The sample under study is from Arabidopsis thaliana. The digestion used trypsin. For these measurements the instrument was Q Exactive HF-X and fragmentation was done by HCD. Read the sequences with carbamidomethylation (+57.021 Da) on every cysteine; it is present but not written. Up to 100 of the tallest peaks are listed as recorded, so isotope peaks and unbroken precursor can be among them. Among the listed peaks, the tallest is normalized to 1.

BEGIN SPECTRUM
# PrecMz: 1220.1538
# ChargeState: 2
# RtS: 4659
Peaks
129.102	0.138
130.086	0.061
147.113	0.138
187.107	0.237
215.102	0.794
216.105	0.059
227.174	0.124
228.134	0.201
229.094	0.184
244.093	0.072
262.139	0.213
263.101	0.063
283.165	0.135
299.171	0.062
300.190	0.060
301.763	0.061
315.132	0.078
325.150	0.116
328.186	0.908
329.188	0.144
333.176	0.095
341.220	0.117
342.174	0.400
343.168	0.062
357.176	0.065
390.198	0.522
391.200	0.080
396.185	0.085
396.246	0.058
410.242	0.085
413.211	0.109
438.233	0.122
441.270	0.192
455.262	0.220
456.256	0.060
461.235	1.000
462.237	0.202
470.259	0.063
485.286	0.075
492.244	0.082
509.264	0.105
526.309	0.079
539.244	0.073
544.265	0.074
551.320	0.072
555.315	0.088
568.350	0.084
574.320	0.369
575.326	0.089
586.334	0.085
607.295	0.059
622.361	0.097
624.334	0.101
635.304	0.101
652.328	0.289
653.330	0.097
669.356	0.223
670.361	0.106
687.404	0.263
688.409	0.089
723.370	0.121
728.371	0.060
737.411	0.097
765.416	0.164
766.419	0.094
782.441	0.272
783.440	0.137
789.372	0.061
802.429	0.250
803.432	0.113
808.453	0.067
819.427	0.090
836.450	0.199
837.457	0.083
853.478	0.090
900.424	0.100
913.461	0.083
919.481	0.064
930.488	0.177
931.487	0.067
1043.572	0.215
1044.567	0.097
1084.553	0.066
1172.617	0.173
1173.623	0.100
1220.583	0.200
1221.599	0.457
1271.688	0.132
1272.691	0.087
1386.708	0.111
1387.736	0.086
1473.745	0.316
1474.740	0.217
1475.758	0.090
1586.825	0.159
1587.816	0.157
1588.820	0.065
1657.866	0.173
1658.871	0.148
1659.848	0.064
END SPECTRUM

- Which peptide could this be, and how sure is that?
  DVILNNLALSDVELQDLIAGADK
Confidence: 99%
Runners-up: none in contention

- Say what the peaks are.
  - y1-H2O, 129.102
- y1-NH3, 130.086
- y1, 147.113
- a2, 187.107
- b2, 215.102
- b2 isotope, 216.105
- internal-IL, 227.174
- internal-LN, 228.134
- internal-NN, 229.094
- internal-QD, 244.093
- y2, 262.139
- internal-NLA, 299.171
- a3, 300.190
- internal-AGAD, 315.132
- b3, 328.186
- b3 isotope, 329.188
- y3, 333.176
- internal-ILN, 341.220
- internal-LNN, 342.174
- internal-LQD, 357.176
- y4, 390.198
- y4 isotope, 391.200
- internal-NNLA, 413.211
- b4, 441.270
- internal-ILNN, 455.262
- y5, 461.235
- y5 isotope, 462.237
- internal-VELQ, 470.259
- b5, 555.315
- y6, 574.320
- y6 isotope, 575.326
- b6-NH3, 652.328
- b6-NH3 isotope, 653.330
- b6, 669.356
- b6 isotope, 670.361
- y7, 687.404
- y7 isotope, 688.409
- y14-H2O^2+, 728.371
- b7-NH3, 765.416
- b7-NH3 isotope, 766.419
- b7, 782.441
- b7 isotope, 783.440
- y8, 802.429
- y8 isotope, 803.432
- b8-NH3, 836.450
- b8-NH3 isotope, 837.457
- b8, 853.478
- y9-NH3, 913.461
- y9, 930.488
- y9 isotope, 931.487
- y10, 1043.572
- y10 isotope, 1044.567
- y11, 1172.617
- y11 isotope, 1173.623
- y12, 1271.688
- y12 isotope, 1272.691
- y13, 1386.708
- y14, 1473.745
- y14 isotope, 1474.740
- y15, 1586.825
- y15 isotope, 1587.816
- y15 2nd isotope, 1588.820
- y16, 1657.866
- y16 isotope, 1658.871

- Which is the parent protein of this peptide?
  Thylakoid lumenal 19 kDa protein, chloroplastic (At3g63540, P82658), residues 138 to 160; it is shared, with other genes numbering 1.

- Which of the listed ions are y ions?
  y1, y2, y3, y4, y5, y6, y7, y8, y9, y10, y11, y12, y13, y14, y15 and y16.

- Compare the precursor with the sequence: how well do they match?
  theoretical_mz=1220.1525; error=+1.1 ppm.